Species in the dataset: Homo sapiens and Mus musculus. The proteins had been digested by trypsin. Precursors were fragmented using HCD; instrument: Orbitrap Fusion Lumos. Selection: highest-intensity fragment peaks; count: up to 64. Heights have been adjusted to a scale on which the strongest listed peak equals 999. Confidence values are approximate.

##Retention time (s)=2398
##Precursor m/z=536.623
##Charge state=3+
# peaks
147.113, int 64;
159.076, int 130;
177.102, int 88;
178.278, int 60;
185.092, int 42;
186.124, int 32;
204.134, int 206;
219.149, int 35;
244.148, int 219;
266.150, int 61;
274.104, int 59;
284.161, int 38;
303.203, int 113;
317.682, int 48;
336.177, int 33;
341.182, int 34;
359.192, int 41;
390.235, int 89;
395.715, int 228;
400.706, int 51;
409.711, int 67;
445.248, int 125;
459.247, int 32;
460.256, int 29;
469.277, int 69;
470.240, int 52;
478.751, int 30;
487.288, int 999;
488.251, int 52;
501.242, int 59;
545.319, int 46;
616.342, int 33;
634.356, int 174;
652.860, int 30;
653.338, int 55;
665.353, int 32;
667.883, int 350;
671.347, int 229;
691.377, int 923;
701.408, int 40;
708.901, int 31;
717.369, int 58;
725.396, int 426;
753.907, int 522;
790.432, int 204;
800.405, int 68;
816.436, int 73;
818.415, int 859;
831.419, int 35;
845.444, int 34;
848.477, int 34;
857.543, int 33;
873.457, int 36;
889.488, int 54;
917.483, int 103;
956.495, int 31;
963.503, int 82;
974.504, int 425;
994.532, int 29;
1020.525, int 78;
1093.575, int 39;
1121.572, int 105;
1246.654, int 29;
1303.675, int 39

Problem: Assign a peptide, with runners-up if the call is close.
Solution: TGDARIGFVGFPSVGK (0.99)

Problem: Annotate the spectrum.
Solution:
147.113  y1
159.076  b2
185.092  internal PS
186.124  y2-H2O
204.134  y2
244.148  y5 2+
266.150  internal PSV-H2O
274.104  b3
284.161  internal PSV
303.203  y3
317.682  y6 2+
336.177  b7 2+
341.182  internal PSVG
390.235  y4
400.706  b8-H2O 2+
409.711  b8 2+
459.247  b9 2+
460.256  y9-H2O 2+
469.277  y5-H2O
478.751  b10-H2O 2+
487.288  y5
501.242  b5
616.342  y6-H2O
634.356  y6
653.338  b13 2+
667.883  y13 2+
671.347  b7
691.377  y7
725.396  y14 2+
753.907  y15 2+
800.405  b8-H2O
818.415  b8
889.488  a9
917.483  b9
956.495  b10-H2O
974.504  b10
994.532  y10
1093.575  a11
1121.572  b11

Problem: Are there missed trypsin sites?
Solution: The chain stayed uncut after R5, which makes 1.

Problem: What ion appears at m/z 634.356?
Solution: The peak at m/z 634.356 is assigned to y6, which represents the last 6 residues (FPSVGK), charge 1+.